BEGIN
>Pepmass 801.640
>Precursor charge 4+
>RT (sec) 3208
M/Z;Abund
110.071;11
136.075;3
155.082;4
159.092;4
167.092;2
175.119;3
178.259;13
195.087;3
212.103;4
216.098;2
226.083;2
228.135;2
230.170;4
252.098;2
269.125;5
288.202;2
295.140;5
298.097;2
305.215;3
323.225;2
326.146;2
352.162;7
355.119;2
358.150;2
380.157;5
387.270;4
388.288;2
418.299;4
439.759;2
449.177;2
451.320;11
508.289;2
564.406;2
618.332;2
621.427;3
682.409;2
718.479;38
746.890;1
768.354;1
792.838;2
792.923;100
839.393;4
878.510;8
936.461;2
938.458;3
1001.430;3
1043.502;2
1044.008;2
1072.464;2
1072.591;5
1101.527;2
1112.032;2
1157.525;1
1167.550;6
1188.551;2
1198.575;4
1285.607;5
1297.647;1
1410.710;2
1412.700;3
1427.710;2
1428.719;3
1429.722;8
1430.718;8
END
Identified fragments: {"110.071": "Imm-H", "136.075": "Imm-Y", "155.082": "b2", "159.092": "Imm-W", "216.098": "internal GAS", "228.135": "internal AGV", "252.098": "b3-NH3", "269.125": "b3", "305.215": "whole tag", "326.146": "b4", "355.119": "internal GHC(cam)", "358.150": "internal YGH", "380.157": "b5-NH3", "439.759": "y5(2+)", "451.320": "y1", "508.289": "y6(2+)", "564.406": "y2", "618.332": "y8(2+)", "621.427": "y3", "718.479": "y4", "746.890": "y10(2+)", "878.510": "y5", "936.461": "y23(3+)", "1043.502": "y15(2+)", "1044.008": "y15(2+) iso1", "1072.591": "y7", "1112.032": "y16(2+)", "1167.550": "y17-NH3(2+)", "1188.551": "b14-NH3"}
Best candidate: GPNGASAGVAAQHSQC(cam)FAAWYGHC(cam)PGLK(tmtpro) (prob. 99%)
Molecular formula: C134[13C]7H208N40[15N]2O40S2 | Calculated monoisotopic mass: 3202.5150 Da | Share of listed intensity explained: 39% | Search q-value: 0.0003 | Protein: Pyruvate dehydrogenase E1 component subunit beta, mitochondrial (Pdhb, Q9D051) | Residues: 146-173 | Taxon: Mus musculus | Measured neutral mass: 3202.531 Da | Order not fixed by the main ion series: G1-P2, S6-Q12, S14-A18, A19-W20

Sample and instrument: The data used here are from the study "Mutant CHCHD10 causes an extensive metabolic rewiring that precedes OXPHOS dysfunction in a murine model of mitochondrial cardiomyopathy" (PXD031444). The sample analysed here came from Mus musculus. The sample: material: heart. Protease for the digest: trypsin. Measured on Orbitrap Fusion Lumos (HCD).